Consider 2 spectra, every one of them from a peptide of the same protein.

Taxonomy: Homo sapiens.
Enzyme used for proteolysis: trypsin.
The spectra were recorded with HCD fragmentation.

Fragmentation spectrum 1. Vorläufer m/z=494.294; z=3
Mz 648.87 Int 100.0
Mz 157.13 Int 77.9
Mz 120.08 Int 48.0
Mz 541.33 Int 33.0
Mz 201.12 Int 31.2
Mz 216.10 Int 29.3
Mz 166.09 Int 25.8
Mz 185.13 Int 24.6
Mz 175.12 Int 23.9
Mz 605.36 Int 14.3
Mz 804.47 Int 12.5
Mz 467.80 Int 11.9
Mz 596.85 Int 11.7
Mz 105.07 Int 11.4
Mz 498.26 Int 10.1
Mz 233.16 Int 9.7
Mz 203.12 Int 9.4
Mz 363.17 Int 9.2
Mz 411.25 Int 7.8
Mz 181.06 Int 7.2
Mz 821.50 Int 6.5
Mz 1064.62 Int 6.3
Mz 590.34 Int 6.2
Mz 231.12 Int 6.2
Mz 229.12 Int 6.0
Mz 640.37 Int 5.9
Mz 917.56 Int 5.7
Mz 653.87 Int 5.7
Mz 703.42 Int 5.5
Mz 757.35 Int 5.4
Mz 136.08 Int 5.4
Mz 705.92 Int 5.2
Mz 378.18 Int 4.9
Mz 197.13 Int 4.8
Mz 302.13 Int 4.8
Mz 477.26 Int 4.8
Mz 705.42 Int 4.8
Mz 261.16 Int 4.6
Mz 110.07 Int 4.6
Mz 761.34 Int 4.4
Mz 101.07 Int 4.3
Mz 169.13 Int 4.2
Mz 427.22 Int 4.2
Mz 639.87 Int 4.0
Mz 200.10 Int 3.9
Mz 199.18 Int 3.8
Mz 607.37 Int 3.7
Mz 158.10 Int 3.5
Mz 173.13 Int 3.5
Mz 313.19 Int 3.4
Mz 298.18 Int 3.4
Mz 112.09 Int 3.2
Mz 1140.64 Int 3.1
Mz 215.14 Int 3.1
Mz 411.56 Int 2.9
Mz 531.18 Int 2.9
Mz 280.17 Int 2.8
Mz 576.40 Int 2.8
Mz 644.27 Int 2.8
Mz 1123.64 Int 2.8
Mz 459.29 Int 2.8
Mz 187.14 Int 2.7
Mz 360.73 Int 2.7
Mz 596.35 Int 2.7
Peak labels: y1 +R 175.12 | y4 +IYR 607.37 | y5(2+) +L 360.73 | y6 +T 821.50 | y6(2+) 411.25 | y7(2+) +L 467.80 | y8(2+) +F 541.33 | y9(2+) +Q 605.36 | y10(2+) +S 648.87 | y11(2+) +L 705.42 | b2 +AL 185.13 | y3-NH3 477.26 | y4-NH3 590.34 | y5-NH3 703.42 | y6-NH3 804.47 | y7-NH3 917.56 | y8-NH3 1064.62 | y9-H2O(2+) 596.35 | y9-NH3(2+) 596.85 | y10-H2O(2+) 639.87 | a2 157.13 | int(LS-CO) 173.13 | int(LT-CO) 187.14 | int(LT-H2O) 197.13 | int(LS) 201.12 | int(LT) 215.14 | int(SQ) 216.10 | int(FL-CO) 233.16 | int(FL) 261.16 | int(SQF) 363.17 | imm Q 101.07 | imm R-NH3 112.09 | imm F 120.08 | imm Y 136.08 | y10-H2O(2+)+i 640.37 | y11(2+)+i 705.92
Best match: ALSQFLTLIYRR
Conf.: 0.99

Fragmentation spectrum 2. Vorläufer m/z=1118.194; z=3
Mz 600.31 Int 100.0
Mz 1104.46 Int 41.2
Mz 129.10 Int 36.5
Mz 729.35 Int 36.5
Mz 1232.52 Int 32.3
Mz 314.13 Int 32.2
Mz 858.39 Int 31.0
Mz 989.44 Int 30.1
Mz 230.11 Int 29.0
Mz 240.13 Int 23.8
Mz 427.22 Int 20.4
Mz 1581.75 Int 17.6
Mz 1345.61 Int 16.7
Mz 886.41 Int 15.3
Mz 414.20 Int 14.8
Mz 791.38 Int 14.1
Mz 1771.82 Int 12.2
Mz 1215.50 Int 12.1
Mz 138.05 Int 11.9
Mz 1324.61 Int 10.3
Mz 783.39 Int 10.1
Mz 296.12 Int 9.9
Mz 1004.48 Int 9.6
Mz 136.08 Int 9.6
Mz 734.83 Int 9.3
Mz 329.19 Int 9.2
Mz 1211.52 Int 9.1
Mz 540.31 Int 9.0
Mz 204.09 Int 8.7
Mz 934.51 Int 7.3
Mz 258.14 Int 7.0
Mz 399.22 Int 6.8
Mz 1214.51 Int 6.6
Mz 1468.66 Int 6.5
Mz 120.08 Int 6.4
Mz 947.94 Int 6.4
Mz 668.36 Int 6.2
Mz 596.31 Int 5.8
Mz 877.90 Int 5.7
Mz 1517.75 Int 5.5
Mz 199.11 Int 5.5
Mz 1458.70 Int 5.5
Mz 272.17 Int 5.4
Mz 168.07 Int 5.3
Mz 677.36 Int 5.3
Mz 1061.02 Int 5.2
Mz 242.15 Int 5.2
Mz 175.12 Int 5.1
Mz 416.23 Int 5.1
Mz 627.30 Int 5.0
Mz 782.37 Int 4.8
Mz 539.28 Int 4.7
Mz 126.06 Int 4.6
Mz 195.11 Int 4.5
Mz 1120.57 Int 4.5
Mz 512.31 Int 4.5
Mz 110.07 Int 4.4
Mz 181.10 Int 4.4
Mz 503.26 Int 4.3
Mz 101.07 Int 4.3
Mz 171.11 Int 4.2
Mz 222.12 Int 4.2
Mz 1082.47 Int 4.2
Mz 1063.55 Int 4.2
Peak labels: y1 +R 175.12 | y2 +P 272.17 | y3 +G 329.19 | y4 +S 416.23 | y5 +S 503.26 | y6 +P 600.31 | y7 +E 729.35 | y8 +E 858.39 | y9 +M 989.44 | y10 +D 1104.46 | y11 +Q 1232.52 | y12 +L 1345.61 | y13 +L 1458.70 | y16 +PTD 1771.82 | y16(2+) 886.41 | b2 +KE 258.14 | b5 +PPS 539.28 | b6 +G 596.31 | b9 +PLQ 934.51 | b10 +E 1063.55 | b13 +M[Oxidation]EE 1468.66 | b13(2+) 734.83 | b14 +L 1581.75 | b14(2+) 791.38 | b17(2+) +PTD 947.94 | b18(2+) +L 1004.48 | b19(2+) +L 1061.02 | y11-H2O 1214.51 | y11-NH3 1215.50 | y16-NH3(2+) 877.90 | b2-H2O 240.13 | b14-CH4SO 1517.75 | b14-H2O(2+) 782.37 | int(PT-CO) 171.11 | int(PT-H2O) 181.10 | int(PP) 195.11 | int(PT) 199.11 | int(LQ) 242.15 | int(PTD-H2O) 296.12 | int(PTD) 314.13 | int(LPTD) 427.22 | int(PTDLL) 540.31 | int(PTDLLQ) 668.36 | imm Q 101.07
Best match: KEPPSGPLQEM[Oxidation]EELPTDLLQDMEEPSSGPR
Conf.: 0.99

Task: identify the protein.
Retrotransposon-like protein 1 (RTL1, A6NKG5).

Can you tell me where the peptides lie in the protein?
KEPPSGPLQEMEELPTDLLQDMEEPSSGPR (56-85), ALSQFLTLIYRR (1317-1328).

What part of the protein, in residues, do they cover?
Together they cover 42 out of 1358 residues (3%).